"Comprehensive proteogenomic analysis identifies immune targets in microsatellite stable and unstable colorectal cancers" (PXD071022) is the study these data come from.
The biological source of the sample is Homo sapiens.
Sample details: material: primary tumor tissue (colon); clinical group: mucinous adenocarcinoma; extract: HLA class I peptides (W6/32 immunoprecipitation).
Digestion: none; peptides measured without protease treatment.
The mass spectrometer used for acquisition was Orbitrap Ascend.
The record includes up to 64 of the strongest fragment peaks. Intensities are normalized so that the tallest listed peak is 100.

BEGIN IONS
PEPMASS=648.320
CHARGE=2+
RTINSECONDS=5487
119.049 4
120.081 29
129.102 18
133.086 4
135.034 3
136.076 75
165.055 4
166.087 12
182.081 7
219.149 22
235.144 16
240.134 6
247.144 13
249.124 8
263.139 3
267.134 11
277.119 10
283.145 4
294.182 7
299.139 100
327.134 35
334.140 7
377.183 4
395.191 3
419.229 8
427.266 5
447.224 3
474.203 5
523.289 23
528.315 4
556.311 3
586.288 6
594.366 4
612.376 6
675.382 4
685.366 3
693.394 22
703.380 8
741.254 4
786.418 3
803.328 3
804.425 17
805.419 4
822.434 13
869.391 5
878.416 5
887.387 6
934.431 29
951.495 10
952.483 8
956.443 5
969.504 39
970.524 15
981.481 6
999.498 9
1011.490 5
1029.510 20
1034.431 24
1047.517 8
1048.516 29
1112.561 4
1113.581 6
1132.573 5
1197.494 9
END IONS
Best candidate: YYFEGIKQTF, 99%
Chemical formula: C64H86N12O17 | Theoretical neutral mass: 1294.6234 Da | Cleavages seen: 8 of 9 | Protein: Activator of 90 kDa heat shock protein ATPase homolog 1 (AHSA1, O95433) | Precursor neutral mass: 1294.625 Da | Order taken from the database: G5-I6
Annotated peaks:
ion	m/z
imm. F	120.081
imm. Y	136.076
y1+	166.087
y2-H2O+	249.124
y2+	267.134
int. FE	277.119
a2+	299.139
b2+	327.134
int. FEG	334.140
y3-H2O+	377.183
y3+	395.191
int. GIKQ	427.266
int. FEGI	447.224
b3+	474.203
y4+	523.289
y6-H2O+	675.382
y6+	693.394
y7-H2O+	804.425
y7+	822.434
y8-H2O+	951.495
y8-NH3+	952.483
y8+	969.504
b8-H2O+	1011.490
b8+	1029.510
y9+	1132.573